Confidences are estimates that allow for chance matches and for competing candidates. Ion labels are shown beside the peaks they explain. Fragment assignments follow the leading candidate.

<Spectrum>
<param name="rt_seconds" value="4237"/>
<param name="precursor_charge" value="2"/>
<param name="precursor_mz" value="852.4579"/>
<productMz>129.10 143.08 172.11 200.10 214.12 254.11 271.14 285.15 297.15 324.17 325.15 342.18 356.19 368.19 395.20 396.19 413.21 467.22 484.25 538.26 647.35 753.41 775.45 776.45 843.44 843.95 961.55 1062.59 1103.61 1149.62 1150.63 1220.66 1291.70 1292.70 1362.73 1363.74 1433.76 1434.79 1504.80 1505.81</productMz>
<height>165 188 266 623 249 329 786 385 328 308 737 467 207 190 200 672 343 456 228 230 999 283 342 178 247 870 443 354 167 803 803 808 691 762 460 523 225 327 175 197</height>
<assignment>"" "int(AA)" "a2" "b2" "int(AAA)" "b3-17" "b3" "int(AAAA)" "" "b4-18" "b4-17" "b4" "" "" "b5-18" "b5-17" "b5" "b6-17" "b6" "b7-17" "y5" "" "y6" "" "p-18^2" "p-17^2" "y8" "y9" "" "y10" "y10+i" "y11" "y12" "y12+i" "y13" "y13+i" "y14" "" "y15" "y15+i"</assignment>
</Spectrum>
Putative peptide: QAAAAAASTSVKPIFS[Formyl]R [80%]
Measured neutral mass: 1702.901 Da

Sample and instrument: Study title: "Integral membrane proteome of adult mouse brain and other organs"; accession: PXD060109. Taxon: Mus musculus. Recorded for this sample: genotype: wild type; material: heart; extract: integral membrane fraction (carbonate-extracted); time: adult. Proteolysis: trypsin.